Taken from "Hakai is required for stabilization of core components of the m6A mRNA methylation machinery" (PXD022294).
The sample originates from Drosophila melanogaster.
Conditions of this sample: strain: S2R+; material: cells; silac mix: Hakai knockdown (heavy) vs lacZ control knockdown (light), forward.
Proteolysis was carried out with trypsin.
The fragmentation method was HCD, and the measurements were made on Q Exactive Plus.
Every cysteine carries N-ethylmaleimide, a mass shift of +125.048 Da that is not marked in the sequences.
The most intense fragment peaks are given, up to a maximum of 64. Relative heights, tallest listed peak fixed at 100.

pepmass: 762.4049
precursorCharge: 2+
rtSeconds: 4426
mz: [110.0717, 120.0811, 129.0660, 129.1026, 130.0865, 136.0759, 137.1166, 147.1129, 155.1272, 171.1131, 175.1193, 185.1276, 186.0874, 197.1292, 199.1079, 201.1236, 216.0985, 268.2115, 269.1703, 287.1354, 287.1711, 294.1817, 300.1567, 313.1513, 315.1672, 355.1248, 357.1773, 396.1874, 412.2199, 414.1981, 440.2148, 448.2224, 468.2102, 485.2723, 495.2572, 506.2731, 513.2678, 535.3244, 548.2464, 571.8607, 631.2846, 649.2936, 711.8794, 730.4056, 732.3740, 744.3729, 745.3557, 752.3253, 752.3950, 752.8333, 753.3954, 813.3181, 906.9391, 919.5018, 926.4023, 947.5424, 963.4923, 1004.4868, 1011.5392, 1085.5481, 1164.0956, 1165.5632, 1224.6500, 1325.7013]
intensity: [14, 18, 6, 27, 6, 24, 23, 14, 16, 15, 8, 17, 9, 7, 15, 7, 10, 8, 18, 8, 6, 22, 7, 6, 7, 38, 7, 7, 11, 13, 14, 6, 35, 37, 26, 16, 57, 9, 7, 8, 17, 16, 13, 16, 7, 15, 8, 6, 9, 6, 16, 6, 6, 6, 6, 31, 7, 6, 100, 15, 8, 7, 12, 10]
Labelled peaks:
* 155.1272 = y(1) +K(+8.01)
* 269.1703 = y(3) +GG
* 1011.5392 = y(10)
* 506.2731 = y(10)++
* 1224.6500 = y(13) +GGV
* 1325.7013 = y(14) +T
* 711.8794 = y(15)++ +P
* 199.1079 = b(2) +TP
* 300.1567 = b(3) +T
* 357.1773 = b(4) +G
* 414.1981 = b(5) +G
* 513.2678 = b(6) +V
* 137.1166 = y(1)-H2O
* 947.5424 = y(10)-CH4SO
* 396.1874 = b(5)-H2O
* 495.2572 = b(6)-H2O
* 171.1131 = a(2)
* 485.2723 = a(6)
* 730.4056 = precursor-CH4SO++
* 753.3954 = precursor-H2O++
* 216.0985 = internal TGG
* 313.1513 = internal PTGG
* 315.1672 = internal TGGV
* 412.2199 = internal PTGGV
Sequence: TPTGGVPM(+15.99)TGNLLGGK(+8.01) (prob. 99%)
Error: +3.1 ppm | Matched intensity: 51% | Protein match: CIN85 and CD2AP related, isoform J (cindr, A0A0B4KI34) | Residues: 570-585 | Organism: Drosophila melanogaster | Measured neutral mass: 1522.795 Da | Residues the ladder does not order: P7-L13